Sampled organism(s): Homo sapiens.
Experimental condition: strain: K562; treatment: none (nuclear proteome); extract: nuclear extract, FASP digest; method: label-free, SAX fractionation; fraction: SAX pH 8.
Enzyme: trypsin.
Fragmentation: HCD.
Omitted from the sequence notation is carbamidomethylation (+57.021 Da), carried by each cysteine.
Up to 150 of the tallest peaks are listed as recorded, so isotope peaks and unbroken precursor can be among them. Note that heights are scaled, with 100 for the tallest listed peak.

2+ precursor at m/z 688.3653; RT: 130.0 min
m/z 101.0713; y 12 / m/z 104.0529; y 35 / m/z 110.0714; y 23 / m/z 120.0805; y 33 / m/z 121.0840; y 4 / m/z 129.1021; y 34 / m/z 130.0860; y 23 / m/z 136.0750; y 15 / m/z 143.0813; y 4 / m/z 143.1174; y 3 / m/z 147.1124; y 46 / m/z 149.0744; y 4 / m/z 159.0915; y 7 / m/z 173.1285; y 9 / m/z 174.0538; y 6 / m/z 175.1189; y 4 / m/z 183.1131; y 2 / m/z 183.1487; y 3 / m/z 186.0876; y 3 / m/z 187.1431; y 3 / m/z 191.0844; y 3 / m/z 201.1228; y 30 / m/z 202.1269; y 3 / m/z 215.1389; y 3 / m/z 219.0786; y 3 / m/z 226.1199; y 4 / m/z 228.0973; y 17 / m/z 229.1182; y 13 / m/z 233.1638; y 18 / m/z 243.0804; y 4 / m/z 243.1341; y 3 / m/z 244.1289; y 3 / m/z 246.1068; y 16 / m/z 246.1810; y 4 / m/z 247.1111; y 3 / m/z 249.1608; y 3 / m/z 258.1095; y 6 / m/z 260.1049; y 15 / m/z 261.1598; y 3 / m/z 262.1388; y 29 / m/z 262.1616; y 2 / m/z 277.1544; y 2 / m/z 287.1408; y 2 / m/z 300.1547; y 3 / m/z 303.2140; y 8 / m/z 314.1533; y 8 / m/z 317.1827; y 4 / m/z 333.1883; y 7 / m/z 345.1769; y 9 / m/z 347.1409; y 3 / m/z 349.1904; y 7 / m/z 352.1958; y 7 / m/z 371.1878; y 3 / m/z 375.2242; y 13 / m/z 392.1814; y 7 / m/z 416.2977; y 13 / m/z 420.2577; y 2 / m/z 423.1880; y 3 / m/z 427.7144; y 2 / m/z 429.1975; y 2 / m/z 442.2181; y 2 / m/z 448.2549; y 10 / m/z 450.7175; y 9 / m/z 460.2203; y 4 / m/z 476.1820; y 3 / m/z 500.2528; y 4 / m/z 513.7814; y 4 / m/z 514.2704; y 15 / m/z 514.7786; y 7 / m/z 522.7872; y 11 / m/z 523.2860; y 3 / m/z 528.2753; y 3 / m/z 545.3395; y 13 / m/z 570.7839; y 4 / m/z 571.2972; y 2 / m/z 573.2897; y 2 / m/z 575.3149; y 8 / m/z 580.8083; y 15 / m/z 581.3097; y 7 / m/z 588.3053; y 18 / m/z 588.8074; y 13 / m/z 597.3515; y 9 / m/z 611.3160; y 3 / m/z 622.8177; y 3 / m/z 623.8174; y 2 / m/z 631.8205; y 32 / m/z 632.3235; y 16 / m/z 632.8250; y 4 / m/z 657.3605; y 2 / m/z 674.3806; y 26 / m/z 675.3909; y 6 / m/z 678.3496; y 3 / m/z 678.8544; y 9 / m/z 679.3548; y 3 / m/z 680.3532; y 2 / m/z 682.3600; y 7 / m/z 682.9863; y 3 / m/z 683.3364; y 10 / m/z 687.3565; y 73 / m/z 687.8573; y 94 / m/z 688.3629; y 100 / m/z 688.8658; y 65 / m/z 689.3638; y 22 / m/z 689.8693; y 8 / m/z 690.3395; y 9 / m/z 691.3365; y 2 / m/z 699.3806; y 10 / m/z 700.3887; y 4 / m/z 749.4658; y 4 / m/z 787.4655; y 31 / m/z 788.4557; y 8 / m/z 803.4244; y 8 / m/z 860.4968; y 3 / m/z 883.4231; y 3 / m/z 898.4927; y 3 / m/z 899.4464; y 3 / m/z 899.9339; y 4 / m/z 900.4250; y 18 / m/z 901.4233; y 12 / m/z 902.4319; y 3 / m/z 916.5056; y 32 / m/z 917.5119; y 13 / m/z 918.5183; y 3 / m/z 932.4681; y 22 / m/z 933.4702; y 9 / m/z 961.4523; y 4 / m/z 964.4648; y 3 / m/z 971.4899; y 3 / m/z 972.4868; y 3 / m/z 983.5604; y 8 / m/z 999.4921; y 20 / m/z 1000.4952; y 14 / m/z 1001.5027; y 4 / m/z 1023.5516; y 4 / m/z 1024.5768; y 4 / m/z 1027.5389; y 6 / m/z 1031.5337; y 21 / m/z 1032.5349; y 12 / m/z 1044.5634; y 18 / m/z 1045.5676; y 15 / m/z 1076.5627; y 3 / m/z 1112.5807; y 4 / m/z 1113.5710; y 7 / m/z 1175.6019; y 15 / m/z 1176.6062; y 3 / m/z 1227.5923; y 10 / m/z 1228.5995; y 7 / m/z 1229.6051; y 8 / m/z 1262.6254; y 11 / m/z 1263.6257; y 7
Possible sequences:
1. ISMQELEELRK [confident]
Calculated monoisotopic mass: 1374.7177 Da
Intensity explained: 46%
Protein's organism: Homo sapiens
Neutral mass: 1374.716 Da
Annotation:
y1 +K	147.1124
y2 +R	303.2140
y3 +L	416.2977
y4 +E	545.3395
y5 +E	674.3806
y6 +L	787.4655
y7 +E	916.5056
y8 +Q	1044.5634
y8^2	522.7872
y9 +M	1175.6019
y9^2	588.3053
y10 +S	1262.6254
y10^2	631.8205
b2 +IS	201.1228
b4 +MQ	460.2203
b10	1229.6051
y1-H2O	129.1021
y1-NH3	130.0860
y5-NH3	657.3605
y7-H2O	898.4927
y8-NH3	1027.5389
y8-H2O^2	513.7814
y8-NH3^2	514.2704
y10-H2O^2	622.8177
b2-H2O	183.1131
b3-H2O	314.1533
a2	173.1285
precursor^2	688.3629
QEL internal	371.1878
SMQE internal	476.1820
EELR internal	528.2753
imm(Q)	101.0713
imm(M)	104.0529
b2 iso1	202.1269
y8^2 iso1	523.2860
y9^2 iso1	588.8074
y10^2 iso1	632.3235
y10^2 iso2	632.8250
precursor^2 iso1	688.8658
precursor^2 iso2	689.3638
precursor^2 iso3	689.8693
y7 iso1	917.5119
y7 iso2	918.5183
y8 iso1	1045.5676
y9 iso1	1176.6062
y10 iso1	1263.6257